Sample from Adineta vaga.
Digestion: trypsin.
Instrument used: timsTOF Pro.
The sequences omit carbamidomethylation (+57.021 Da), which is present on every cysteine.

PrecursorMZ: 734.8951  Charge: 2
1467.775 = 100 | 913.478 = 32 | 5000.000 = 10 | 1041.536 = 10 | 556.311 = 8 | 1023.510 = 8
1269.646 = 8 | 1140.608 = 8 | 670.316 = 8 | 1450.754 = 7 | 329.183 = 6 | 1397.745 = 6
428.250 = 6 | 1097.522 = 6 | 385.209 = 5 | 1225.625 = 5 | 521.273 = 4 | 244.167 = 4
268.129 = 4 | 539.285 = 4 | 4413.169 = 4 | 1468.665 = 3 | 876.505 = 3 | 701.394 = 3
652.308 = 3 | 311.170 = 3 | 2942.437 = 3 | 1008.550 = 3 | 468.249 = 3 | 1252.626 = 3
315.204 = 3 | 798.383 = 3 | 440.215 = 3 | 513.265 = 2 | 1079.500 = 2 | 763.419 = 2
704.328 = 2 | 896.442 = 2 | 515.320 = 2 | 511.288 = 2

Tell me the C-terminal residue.
K, that is, lysine.

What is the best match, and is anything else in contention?
AKEVQPDWSLAPK
ID confidence: firm
Runners-up: none close

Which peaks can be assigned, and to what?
{"y2+": 244.167, "b3-H2O+": 311.170, "y3+": 315.204, "b3+": 329.183, "b4+": 428.250, "VQPD internal": 440.215, "y5+": 515.320, "y9++": 521.273, "b5-NH3+": 539.285, "b5+": 556.311, "PDWSLA internal": 670.316, "y6+": 701.394, "y8-NH3+": 896.442, "y8+": 913.478, "y9+": 1041.536, "y10+": 1140.608, "b11+": 1225.625, "y11-NH3+": 1252.626, "y11+": 1269.646, "y12+": 1397.745}